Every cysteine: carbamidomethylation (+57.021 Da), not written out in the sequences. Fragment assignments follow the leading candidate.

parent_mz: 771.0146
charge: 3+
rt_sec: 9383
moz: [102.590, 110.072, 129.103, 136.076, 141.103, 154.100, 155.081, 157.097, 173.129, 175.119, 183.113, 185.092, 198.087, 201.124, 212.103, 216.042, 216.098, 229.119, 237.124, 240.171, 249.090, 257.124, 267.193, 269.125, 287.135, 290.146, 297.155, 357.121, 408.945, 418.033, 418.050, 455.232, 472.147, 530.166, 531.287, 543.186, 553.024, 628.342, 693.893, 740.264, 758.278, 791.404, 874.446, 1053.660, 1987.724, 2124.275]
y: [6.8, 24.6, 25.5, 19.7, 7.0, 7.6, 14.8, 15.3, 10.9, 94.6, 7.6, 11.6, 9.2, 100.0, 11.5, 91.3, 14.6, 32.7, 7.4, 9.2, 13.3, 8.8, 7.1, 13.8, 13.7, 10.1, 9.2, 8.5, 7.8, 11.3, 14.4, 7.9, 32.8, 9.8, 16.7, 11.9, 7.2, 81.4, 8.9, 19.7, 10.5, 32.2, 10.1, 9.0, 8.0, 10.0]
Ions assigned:
immonium Y: 136.08
int(PG): 155.08
y1: 175.12
int(NT-H2O): 198.09
a2: 201.12
immonium Y(ph): 216.04
int(NT): 216.10
b2: 229.12
int(TM[Oxidation]): 249.09
int(ANT-H2O): 269.13
int(ANT): 287.14
y2: 290.15
int(LY[Phospho]): 357.12
b3: 472.15
int(Y[Phospho]ANT): 530.17
y5: 531.29
b4: 543.19
y6: 628.34
b6-H2O: 740.26
b6: 758.28
y7: 791.40
y8-CH4SO: 874.45
Candidate peptides:
1) DLY[Phospho]ANTVLSGGTTM[Oxidation]YPGIADR 45%
2) DLY[Phospho]ANTVLSGGTTM[Oxidation]YPGLADR 45%
Leucine and isoleucine cannot be told apart here.

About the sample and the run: Species: Mus musculus. Experimental condition: method: TMT labelled, phosphopeptide enrichment, LC-MS/MS; extract: phosphotyrosine enrichment. enzyme=trypsin. Precursor fragmentation: HCD.